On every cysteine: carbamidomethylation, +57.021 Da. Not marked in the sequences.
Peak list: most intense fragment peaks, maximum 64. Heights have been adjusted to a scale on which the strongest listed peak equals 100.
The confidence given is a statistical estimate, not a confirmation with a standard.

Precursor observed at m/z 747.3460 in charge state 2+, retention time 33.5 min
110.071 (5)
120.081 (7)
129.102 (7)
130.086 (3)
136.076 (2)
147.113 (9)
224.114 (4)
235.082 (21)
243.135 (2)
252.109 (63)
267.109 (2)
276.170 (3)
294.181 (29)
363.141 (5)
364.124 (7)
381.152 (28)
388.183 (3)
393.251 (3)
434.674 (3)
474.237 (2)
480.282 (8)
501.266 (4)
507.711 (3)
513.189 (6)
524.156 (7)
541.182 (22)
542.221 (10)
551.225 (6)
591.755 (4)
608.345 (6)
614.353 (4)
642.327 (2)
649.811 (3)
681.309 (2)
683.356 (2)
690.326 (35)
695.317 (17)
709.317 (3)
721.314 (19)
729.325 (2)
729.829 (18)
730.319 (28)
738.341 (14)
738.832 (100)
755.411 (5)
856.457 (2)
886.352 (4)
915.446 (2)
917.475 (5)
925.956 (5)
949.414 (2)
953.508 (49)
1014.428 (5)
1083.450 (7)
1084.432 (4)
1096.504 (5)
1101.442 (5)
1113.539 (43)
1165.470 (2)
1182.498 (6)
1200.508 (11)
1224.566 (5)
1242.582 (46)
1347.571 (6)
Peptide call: NHECPTFQSVFK
Estimated confidence: firm, 99%
Calculated monoisotopic mass: 1492.6769 Da; Intensity explained: 81%; Order not fixed by the main ion series: none
Peak assignments:
110.071: immonium H
120.081: immonium F
129.102: y1-H2O
130.086: y1-NH3
147.113: y1
224.114: a2
235.082: b2-NH3
252.109: b2
267.109: internal HE
276.170: y2-H2O
294.181: y2
363.141: b3-H2O
364.124: b3-NH3
381.152: b3
393.251: y3
434.674: b7-H2O 2+
474.237: internal PTFQ
480.282: y4
507.711: b8 2+
513.189: a4
524.156: b4-NH3
541.182: b4
542.221: b9-H2O 2+
551.225: b9 2+
591.755: b10-H2O 2+
608.345: y5
690.326: y11 2+
738.341: parent-H2O 2+
738.832: parent-NH3 2+
755.411: y6
856.457: y7
886.352: b7
953.508: y8
1096.504: y9-NH3
1101.442: b9
1113.539: y9
1182.498: b10-H2O
1200.508: b10
1224.566: y10-H2O
1242.582: y10
1347.571: b11

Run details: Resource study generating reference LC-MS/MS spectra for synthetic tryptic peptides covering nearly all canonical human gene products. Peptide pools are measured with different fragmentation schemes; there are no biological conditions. The sample: run type: standard. Dissociation method: HCD. Material: synthetic peptides.